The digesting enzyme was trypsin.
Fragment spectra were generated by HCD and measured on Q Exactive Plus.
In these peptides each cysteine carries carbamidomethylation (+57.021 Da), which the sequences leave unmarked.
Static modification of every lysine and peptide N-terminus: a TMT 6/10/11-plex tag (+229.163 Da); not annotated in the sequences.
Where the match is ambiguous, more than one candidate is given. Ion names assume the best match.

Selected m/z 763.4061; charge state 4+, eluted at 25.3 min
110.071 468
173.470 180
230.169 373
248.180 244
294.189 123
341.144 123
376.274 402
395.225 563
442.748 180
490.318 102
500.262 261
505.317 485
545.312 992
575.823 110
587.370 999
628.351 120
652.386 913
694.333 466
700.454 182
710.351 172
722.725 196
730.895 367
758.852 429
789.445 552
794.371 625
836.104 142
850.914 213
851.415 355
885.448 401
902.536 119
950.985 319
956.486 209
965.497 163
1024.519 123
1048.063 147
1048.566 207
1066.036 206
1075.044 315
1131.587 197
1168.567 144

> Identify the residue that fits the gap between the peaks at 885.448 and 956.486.
The spacing of 71.038 matches alanine (A), whose residue mass is 71.037.

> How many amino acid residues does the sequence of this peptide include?
Number of residues: 20.

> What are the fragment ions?
376.27 y1+; 505.32 y2+; 652.39 y3+; 789.45 y4+; 395.23 y4++; 902.54 y5+; 575.82 y7++; 628.35 y11+++; 1048.06 y13++; 722.73 y14+++; 836.10 y17+++; 545.31 b3+; 885.45 b6+; 956.49 b7+; 1168.57 b9+; 950.99 b13++; 1024.52 b14++; 1075.04 b15++; 1131.59 b16++; 1066.04 b15-H2O++; 341.14 internal DPQ; 110.07 immonium H; 230.17 cleaved tag; 1048.57 y13++ isotope

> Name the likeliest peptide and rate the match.
TVDPQDAPDKPYN(deam)FTIHFEK
Confidence in the match: 95%

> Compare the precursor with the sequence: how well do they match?
Computed m/z 763.4074, giving -1.7 ppm error.